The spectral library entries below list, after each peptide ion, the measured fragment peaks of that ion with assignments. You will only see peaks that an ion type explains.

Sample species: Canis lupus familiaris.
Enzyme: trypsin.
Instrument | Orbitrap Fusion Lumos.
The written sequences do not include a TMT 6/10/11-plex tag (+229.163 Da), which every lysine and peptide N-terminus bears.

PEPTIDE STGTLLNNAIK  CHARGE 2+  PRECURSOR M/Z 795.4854
230.171 100 tag ion
289.208 10 a1
317.203 18 b1
376.276 59 y1
390.257 8 a2
418.250 11 b2
475.273 11 b3
489.361 27 y2
548.327 10 a4
560.398 16 y3
576.320 38 b4
661.409 13 a5
671.394 8 b5-H2O
674.442 13 y4
689.404 43 b5
788.485 29 y5
802.489 26 b6
901.571 21 y6
916.533 28 b7
1002.580 6 a8
1014.654 7 y7
1030.575 25 b8
1073.618 5 a9
1101.614 25 b9
1115.701 7 y8
1172.728 8 y9
1214.696 18 b10
1273.766 9 y10
Reliability: 99%

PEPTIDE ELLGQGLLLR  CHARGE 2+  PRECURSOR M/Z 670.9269
158.092 17 y1-NH3
175.118 100 y1
230.170 82 tag ion
271.177 17 y2-NH3
288.203 9 y2
331.218 34 a1
359.213 72 b1
401.286 9 y3
444.301 14 a2
472.297 42 b2
571.395 17 y5
585.381 37 b3
642.402 16 b4
661.927 9 p-H2O²⁺
699.451 12 y6
742.466 9 a5
756.474 45 y7
770.458 12 b5
827.484 90 b6
869.558 46 y8
912.576 17 a7
940.566 65 b7
982.643 68 y9
1053.652 38 b8
Reliability: 99%